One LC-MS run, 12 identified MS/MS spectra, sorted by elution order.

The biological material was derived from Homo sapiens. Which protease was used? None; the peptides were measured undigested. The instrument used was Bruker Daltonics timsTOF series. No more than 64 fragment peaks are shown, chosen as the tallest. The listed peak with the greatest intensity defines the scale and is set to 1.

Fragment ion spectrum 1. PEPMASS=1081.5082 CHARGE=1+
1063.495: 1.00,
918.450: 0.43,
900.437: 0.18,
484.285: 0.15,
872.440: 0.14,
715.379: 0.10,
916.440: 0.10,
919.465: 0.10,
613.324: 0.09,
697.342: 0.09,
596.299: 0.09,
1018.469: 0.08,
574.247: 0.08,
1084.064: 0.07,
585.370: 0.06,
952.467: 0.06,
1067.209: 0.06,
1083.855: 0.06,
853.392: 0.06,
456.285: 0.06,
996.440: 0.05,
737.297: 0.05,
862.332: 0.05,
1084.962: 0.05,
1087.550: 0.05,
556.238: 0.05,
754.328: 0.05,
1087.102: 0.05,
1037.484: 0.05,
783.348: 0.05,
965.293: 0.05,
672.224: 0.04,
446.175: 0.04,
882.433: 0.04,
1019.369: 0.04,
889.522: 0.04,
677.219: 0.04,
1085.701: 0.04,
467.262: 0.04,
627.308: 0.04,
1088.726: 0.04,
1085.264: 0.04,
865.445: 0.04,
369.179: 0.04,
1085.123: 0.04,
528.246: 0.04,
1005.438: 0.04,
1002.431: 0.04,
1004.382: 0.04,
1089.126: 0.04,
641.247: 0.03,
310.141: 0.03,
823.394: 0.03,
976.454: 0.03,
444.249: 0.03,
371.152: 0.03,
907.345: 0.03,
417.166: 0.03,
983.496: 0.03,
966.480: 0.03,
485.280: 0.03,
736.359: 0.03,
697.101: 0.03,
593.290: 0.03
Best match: EVVRETGEY
Probability: 99%
Mods: none | Formula: C46H72N12O18 | Monoisotopic mass: 1080.5088 Da | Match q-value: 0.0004 | Organism: Homo sapiens | Residues whose order the peaks leave open: T6-E8
Annotation:
456.285,a4+
467.262,b4-NH3+
484.285,b4+
485.280,b4+ iso1
596.299,b5-NH3+
613.324,b5+
697.342,b6-NH3+
737.297,y6-NH3+
754.328,y6+
853.392,y7+
872.440,a8+
882.433,b8-H2O+
900.437,b8+
952.467,y8+
1063.495,prec-H2O+

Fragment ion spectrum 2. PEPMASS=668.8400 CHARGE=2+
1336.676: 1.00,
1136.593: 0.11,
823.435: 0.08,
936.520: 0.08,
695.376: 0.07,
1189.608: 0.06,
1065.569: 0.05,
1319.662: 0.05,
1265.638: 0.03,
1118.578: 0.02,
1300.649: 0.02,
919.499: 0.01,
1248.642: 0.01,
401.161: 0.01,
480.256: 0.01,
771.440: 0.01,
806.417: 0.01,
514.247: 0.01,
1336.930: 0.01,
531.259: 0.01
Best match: AEAELQSKRASF
Probability: 99%
Mods: none | Formula: C57H93N17O20 | Monoisotopic mass: 1335.6783 Da | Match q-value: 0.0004 | Organism: Homo sapiens | Residues whose order the peaks leave open: S7-K8, R9-F12
Annotation:
401.161,b4+
480.256,y4+
514.247,b5+
695.376,y6+
806.417,y7-NH3+
823.435,y7+
919.499,y8-NH3+
936.520,y8+
1065.569,y9+
1118.578,y10-H2O+
1136.593,y10+
1265.638,y11+
1336.676,prec+

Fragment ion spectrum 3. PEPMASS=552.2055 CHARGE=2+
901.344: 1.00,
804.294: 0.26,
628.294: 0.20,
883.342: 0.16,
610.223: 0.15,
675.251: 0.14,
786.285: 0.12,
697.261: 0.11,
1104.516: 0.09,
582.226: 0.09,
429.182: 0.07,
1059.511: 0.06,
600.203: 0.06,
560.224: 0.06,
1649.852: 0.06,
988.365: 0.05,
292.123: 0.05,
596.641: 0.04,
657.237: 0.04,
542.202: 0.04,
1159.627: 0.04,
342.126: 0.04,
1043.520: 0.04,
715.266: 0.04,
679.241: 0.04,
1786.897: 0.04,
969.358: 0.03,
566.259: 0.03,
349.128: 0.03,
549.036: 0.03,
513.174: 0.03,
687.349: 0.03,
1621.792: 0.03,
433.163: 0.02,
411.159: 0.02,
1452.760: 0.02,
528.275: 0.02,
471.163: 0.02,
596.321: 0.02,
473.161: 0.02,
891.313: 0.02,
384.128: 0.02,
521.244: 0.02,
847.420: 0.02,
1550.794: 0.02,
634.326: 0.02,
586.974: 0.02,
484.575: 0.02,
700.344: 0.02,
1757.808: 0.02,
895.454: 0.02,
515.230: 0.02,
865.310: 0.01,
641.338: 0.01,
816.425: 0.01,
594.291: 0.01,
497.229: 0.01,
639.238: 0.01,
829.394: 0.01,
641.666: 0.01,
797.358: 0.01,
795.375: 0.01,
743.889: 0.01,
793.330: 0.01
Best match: DSPEDMHSW
Probability: 99%
Mods: none | Formula: C46H62N12O18S | Monoisotopic mass: 1102.4026 Da | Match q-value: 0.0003 | Organism: Homo sapiens | Residues whose order the peaks leave open: S8-W9
Annotation:
292.123,y2+
342.126,internal PED
384.128,internal DMH
411.159,b4-H2O+
429.182,y3+
471.163,internal DMHS
473.161,internal PEDM
513.174,internal EDMH
542.202,y4-H2O+
560.224,y4+
610.223,internal PEDMH
657.237,b6-H2O+
675.251,y5+
697.261,internal PEDMHS
786.285,y6-H2O+
804.294,y6+
883.342,y7-H2O+
901.344,y7+
988.365,y8+

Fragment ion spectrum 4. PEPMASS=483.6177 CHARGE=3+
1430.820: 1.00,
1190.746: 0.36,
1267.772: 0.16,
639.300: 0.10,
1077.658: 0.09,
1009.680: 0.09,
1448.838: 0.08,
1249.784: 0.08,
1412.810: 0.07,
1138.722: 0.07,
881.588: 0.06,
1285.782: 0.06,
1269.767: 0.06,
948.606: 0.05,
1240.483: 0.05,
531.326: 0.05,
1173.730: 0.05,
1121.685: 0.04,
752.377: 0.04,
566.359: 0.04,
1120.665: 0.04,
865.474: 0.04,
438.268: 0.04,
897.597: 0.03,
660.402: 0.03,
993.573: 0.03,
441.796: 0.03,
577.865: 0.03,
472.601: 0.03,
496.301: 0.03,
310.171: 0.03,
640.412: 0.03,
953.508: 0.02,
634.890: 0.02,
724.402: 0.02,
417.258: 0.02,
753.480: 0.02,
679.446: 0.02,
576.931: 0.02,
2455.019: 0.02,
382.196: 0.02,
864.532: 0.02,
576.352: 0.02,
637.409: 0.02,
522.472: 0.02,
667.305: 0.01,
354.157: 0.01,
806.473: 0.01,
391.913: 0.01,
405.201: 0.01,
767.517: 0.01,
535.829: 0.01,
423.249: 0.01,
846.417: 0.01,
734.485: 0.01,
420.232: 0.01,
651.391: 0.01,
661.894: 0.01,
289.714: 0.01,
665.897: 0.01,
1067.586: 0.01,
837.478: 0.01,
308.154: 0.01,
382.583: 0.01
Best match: EELERLLKKKY
Probability: 99%
Mods: none | Formula: C66H113N17O19 | Monoisotopic mass: 1447.8399 Da | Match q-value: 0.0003 | Residues whose order the peaks leave open: R5-L6
Annotation:
310.171,y2+
354.157,b3-H2O+
438.268,y3+
566.359,y4+
639.300,b5-H2O+
651.391,y10-H2O++
660.402,y10++
679.446,y5+
752.377,b6-H2O+
865.474,b7-H2O+
948.606,y7+
993.573,b8-H2O+
1077.658,y8+
1121.685,b9-H2O+
1173.730,y9-NH3+
1190.746,y9+
1249.784,b10-H2O+
1267.772,b10+
1448.838,prec+

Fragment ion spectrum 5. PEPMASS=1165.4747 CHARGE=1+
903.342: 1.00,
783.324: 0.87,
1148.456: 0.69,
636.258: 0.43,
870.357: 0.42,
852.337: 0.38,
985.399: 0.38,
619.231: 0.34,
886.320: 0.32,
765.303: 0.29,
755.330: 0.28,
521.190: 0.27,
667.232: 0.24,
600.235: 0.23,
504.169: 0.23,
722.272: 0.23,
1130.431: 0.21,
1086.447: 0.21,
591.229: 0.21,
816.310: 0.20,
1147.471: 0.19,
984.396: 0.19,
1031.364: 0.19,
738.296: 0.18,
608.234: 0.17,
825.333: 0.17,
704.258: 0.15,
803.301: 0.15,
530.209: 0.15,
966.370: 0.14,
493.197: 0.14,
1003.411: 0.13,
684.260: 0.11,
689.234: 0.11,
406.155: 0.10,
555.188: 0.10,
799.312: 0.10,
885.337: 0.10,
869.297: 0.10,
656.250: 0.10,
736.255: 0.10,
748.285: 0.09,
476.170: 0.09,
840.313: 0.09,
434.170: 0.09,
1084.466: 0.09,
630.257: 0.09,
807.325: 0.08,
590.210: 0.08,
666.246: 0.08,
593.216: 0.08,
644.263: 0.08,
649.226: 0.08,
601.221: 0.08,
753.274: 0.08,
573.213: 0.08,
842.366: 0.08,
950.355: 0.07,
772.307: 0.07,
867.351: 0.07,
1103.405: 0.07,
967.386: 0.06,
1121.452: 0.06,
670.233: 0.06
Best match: YVSDGNFSNY
Probability: 99%
Mods: none | Formula: C52H68N12O19 | Monoisotopic mass: 1164.4724 Da | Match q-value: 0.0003 | Organism: Homo sapiens | Residues whose order the peaks leave open: Y1-V2, D4-G5
Annotation:
434.170,internal DGNF
619.231,b6-NH3+
636.258,b6+
644.263,y5+
684.260,y6-NH3+
755.330,a7+
783.324,b7+
816.310,y7+
842.366,a8+
870.357,b8+
885.337,y8-H2O+
886.320,y8-NH3+
903.342,y8+
984.396,b9+
1147.471,prec-H2O+

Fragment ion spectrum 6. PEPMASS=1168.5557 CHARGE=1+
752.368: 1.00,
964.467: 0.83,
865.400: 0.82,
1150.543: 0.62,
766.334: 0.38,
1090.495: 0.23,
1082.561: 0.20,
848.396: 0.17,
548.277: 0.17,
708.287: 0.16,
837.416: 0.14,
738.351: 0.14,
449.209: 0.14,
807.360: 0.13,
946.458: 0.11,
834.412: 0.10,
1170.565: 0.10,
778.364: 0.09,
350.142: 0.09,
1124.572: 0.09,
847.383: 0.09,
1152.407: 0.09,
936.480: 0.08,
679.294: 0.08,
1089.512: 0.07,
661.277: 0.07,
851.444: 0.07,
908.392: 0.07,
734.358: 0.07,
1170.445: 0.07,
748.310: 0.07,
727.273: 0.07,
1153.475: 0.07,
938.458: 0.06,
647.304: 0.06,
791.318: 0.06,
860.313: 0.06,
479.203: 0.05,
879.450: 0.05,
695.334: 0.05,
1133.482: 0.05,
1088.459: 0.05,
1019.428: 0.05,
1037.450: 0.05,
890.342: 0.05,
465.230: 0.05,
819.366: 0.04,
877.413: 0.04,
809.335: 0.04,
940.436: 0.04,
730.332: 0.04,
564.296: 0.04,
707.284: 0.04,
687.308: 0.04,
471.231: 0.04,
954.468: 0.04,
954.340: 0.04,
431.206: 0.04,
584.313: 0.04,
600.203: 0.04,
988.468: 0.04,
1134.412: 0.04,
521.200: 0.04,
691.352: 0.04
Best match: ETSVPDHVVW
Probability: 99%
Mods: none | Formula: C53H77N13O17 | Monoisotopic mass: 1167.5560 Da | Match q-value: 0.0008 | Residues whose order the peaks leave open: E1-T2, P5-H7
Annotation:
350.142,internal PDH
449.209,internal VPDH
548.277,internal PDHVV
734.358,y6-H2O+
752.368,y6+
766.334,b7+
837.416,a8+
847.383,b8-H2O+
851.444,y7+
865.400,b8+
936.480,a9+
938.458,y8+
946.458,b9-H2O+
964.467,b9+
1150.543,prec-H2O+

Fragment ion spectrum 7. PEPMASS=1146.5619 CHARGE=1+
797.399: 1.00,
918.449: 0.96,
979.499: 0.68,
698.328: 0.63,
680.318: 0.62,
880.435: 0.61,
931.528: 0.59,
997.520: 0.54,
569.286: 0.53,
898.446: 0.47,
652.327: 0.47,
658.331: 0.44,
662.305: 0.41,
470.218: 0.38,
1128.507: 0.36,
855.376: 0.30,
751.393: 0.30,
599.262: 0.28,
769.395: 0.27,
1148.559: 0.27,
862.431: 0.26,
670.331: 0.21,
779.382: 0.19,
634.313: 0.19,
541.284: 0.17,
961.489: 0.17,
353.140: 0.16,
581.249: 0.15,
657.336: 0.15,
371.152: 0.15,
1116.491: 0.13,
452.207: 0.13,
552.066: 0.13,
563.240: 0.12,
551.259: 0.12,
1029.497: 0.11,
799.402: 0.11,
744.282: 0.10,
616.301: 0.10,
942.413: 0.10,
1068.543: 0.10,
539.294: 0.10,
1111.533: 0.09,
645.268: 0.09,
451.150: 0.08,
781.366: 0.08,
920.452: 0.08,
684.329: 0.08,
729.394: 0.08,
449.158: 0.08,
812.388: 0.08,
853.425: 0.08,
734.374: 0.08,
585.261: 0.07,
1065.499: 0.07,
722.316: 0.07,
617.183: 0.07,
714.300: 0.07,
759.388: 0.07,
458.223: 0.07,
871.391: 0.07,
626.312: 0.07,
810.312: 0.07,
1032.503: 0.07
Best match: EVPDGTVVTVM
Probability: 99%
Mods: none | Formula: C49H83N11O18S | Monoisotopic mass: 1145.5638 Da | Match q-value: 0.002 | Organism: Homo sapiens | Residues whose order the peaks leave open: E1-V2, P3-T6
Annotation:
371.152,internal PDGT
470.218,internal PDGTV
569.286,internal PDGTVV
581.249,b6-H2O+
599.262,b6+
670.331,a7+
680.318,b7-H2O+
698.328,b7+
769.395,a8+
779.382,b8-H2O+
797.399,b8+
880.435,b9-H2O+
898.446,b9+
918.449,y9+
979.499,b10-H2O+
997.520,b10+

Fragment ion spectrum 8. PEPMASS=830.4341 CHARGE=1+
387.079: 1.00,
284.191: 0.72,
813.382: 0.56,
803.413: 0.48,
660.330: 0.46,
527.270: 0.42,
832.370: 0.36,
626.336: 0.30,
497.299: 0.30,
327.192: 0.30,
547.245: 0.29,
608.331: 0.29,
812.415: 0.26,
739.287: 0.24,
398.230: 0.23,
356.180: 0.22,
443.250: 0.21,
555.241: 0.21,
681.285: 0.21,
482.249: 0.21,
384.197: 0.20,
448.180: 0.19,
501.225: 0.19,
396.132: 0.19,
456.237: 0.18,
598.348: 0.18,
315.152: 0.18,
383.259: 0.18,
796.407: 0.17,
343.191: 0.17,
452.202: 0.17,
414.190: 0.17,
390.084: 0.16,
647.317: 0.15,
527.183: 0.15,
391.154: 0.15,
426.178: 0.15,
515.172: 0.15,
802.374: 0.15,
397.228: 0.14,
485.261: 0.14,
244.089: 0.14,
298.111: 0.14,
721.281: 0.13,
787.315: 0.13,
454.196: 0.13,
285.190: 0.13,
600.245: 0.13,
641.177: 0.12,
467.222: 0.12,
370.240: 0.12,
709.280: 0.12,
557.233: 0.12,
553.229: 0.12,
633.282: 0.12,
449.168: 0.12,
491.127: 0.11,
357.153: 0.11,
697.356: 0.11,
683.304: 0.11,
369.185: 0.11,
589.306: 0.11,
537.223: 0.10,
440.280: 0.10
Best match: AVLVGGEW
Probability: 99%
Mods: none | Formula: C39H59N9O11 | Monoisotopic mass: 829.4334 Da | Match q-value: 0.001 | Organism: Homo sapiens | Residues whose order the peaks leave open: A1-V2
Annotation:
244.089,internal GGE
284.191,b3+
285.190,b3+ iso1
327.192,internal LVGG
383.259,b4+
391.154,y3+
440.280,b5+
448.180,y4+
497.299,b6+
547.245,y5+
598.348,a7+
608.331,b7-H2O+
626.336,b7+
660.330,y6+
812.415,prec-H2O+
813.382,prec-NH3+

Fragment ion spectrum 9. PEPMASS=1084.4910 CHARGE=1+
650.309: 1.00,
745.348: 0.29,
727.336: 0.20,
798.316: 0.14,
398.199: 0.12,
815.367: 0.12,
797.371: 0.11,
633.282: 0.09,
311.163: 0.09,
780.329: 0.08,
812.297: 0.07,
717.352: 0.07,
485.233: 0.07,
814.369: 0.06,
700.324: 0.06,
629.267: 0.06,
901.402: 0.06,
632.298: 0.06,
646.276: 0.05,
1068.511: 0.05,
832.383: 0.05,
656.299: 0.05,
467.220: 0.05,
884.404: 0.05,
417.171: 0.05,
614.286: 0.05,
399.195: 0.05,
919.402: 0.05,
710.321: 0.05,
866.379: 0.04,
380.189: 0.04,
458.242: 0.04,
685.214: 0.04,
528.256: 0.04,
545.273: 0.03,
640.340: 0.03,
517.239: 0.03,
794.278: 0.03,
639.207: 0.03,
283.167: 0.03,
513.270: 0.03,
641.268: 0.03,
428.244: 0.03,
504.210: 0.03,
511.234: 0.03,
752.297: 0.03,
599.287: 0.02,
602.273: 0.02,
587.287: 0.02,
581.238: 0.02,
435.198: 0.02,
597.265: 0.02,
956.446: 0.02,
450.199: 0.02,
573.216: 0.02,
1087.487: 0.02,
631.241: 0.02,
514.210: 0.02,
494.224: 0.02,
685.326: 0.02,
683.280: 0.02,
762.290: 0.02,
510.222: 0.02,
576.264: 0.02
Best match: EASFPNVSSF
Probability: 99%
Mods: none | Formula: C49H69N11O17 | Monoisotopic mass: 1083.4873 Da | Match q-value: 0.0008 | Organism: Homo sapiens | Residues whose order the peaks leave open: E1-A2, P5-N6
Annotation:
311.163,internal PNV
398.199,internal PNVS
399.195,internal PNVS iso1
458.242,internal FPNV
485.233,internal PNVSS
514.210,b5-H2O+
629.267,b6-NH3+
632.298,y6-H2O+
633.282,y6-NH3+
646.276,b6+
650.309,y6+
717.352,a7+
727.336,b7-H2O+
745.348,b7+
780.329,y7-NH3+
797.371,y7+
814.369,b8-H2O+
815.367,b8-NH3+
832.383,b8+
866.379,y8-H2O+
884.404,y8+
901.402,b9-H2O+
919.402,b9+

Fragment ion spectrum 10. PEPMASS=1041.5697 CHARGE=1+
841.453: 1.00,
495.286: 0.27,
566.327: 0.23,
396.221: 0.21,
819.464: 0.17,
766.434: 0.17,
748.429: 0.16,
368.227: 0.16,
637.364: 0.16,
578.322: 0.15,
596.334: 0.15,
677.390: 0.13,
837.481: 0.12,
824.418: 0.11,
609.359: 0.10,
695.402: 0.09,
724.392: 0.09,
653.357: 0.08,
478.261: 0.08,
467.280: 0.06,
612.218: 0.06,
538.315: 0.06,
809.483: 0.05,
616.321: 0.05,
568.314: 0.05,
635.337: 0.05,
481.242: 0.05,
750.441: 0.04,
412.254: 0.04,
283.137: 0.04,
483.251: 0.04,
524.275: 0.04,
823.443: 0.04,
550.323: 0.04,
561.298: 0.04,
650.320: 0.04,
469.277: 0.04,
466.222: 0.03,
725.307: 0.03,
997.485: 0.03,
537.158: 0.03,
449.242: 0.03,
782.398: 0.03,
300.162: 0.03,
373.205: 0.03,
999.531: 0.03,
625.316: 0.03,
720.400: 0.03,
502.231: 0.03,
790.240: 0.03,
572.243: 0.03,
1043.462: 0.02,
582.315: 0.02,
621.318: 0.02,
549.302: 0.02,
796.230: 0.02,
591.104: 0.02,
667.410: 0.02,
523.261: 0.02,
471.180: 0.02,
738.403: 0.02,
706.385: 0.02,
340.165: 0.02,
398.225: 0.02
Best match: SIPQGIVAAW
Probability: 99%
Mods: none | Formula: C49H76N12O13 | Monoisotopic mass: 1040.5655 Da | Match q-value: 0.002 | Organism: Homo sapiens | Residues whose order the peaks leave open: S1-I2, P3-Q4
Annotation:
283.137,internal PQG
396.221,internal IPQG
466.222,b5-NH3+
483.251,b5+
495.286,internal PQGIV
566.327,internal PQGIVA
578.322,b6-H2O+
596.334,b6+
616.321,y6+
667.410,a7+
677.390,b7-H2O+
695.402,b7+
748.429,b8-H2O+
766.434,b8+
809.483,a9+
819.464,b9-H2O+
824.418,y8-NH3+
837.481,b9+
841.453,y8+

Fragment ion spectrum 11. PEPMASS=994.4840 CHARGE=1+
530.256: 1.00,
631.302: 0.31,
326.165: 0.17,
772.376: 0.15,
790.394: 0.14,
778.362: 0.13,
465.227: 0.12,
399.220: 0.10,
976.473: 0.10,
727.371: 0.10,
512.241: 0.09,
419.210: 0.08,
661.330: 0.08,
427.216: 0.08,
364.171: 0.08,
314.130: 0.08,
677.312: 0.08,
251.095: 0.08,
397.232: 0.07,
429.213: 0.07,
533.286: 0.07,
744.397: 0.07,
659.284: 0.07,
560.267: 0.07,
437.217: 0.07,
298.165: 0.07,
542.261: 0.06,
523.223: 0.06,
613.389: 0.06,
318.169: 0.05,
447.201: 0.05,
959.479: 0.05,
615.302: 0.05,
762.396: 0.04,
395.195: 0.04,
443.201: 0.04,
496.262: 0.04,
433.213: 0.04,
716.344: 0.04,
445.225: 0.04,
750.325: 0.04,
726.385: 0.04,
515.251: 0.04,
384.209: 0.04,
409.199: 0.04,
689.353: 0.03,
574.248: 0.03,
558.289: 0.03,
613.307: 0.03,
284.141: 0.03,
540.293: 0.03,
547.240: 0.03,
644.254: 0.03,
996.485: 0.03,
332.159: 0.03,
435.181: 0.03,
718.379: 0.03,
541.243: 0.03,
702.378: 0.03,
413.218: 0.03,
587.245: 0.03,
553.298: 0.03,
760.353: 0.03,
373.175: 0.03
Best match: SYLTPDLW
Probability: 99%
Mods: none | Formula: C48H67N9O14 | Monoisotopic mass: 993.4807 Da | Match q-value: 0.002 | Organism: Homo sapiens | Residues whose order the peaks leave open: S1-Y2
Annotation:
251.095,b2+
314.130,internal TPD
318.169,y2+
326.165,internal PDL
364.171,b3+
427.216,internal LTPD
433.213,y3+
465.227,b4+
512.241,y4-H2O+
530.256,y4+
613.307,y5-H2O+
631.302,y5+
659.284,b6-H2O+
677.312,b6+
726.385,y6-H2O+
744.397,y6+
762.396,a7+
772.376,b7-H2O+
790.394,b7+
976.473,prec-H2O+

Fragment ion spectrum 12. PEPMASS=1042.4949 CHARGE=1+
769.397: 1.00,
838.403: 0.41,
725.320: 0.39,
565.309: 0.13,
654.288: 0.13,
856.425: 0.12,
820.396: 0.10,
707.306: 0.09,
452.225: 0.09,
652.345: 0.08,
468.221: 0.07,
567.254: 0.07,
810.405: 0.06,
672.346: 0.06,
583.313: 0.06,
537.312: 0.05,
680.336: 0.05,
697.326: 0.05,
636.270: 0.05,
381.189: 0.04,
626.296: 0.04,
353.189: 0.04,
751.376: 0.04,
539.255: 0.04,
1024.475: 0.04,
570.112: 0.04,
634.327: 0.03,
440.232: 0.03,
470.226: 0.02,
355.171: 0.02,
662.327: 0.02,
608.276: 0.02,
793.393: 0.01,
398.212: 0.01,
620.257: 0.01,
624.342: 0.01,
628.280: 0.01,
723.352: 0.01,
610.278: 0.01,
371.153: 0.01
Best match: DASPPWALW
Probability: 99%
Mods: none | Formula: C51H67N11O13 | Monoisotopic mass: 1041.4920 Da | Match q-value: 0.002 | Organism: Homo sapiens | Residues whose order the peaks leave open: D1-A2, P5-W6
Annotation:
355.171,internal PWA
371.153,b4+
381.189,internal PPW
452.225,internal PPWA
468.221,internal SPPW
565.309,internal PPWAL
626.296,a6+
636.270,b6-H2O+
654.288,b6+
672.346,y5+
697.326,a7+
707.306,b7-H2O+
725.320,b7+
769.397,y6+
810.405,a8+
820.396,b8-H2O+
838.403,b8+
856.425,y7+
1024.475,prec-H2O+